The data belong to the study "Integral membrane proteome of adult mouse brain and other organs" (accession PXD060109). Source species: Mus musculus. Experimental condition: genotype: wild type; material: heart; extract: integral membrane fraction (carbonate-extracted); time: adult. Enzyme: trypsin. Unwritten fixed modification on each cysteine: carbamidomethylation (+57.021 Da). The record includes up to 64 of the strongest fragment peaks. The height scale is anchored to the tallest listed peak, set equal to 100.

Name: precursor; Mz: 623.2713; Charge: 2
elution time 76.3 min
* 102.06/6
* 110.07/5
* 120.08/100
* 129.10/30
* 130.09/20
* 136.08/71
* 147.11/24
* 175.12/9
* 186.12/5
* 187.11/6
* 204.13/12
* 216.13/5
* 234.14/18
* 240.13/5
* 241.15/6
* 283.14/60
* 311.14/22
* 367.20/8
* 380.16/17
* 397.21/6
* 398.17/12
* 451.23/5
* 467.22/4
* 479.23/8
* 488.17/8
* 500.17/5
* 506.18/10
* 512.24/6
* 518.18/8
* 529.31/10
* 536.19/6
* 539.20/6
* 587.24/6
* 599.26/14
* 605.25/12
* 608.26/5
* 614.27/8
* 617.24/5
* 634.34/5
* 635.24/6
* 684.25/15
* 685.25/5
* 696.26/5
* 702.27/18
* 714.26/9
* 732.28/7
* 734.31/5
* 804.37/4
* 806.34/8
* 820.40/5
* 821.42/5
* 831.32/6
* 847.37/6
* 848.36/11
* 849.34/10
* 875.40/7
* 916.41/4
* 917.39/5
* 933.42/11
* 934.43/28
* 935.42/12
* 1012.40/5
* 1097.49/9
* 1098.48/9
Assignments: no ion series assigned
Candidates, best first: unidentified
Measured neutral mass: 1244.528 Da